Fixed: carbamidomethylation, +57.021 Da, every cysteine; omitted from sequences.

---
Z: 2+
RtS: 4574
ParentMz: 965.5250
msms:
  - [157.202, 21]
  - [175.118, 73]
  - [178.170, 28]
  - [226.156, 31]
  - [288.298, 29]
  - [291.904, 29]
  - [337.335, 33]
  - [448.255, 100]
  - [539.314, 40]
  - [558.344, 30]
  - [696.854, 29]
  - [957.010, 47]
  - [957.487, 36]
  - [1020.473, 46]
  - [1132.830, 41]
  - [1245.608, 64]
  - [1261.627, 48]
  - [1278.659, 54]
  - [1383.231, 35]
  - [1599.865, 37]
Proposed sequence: SPLLQLPHIEEDNLRR - 90%
Mods: none | Explained intensity: 34% | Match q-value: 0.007 | From protein: Translocation protein SEC63 homolog (SEC63, Q9UGP8) | Protein positions: 382-397 | Species: Homo sapiens | Precursor neutral mass: 1929.035 Da | Residues whose order the peaks leave open: S1-Q5, P7-D12, N13-R15
Explained peaks: y_1 (175.12); y_4 (558.34); y_10 (1278.66); b_5 (539.31); y_10-NH3 (1261.63); p-NH3++ (957.01)

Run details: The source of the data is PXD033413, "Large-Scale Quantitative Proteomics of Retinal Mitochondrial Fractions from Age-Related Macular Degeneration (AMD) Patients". The biological source of the sample is Homo sapiens. Experimental condition: material: retinal pigment epithelium, organelle-enriched fraction; clinical group: early AMD (Minnesota Grading System stage 2). Enzyme: trypsin. Tandem mass spectra were obtained on Orbitrap Fusion Lumos.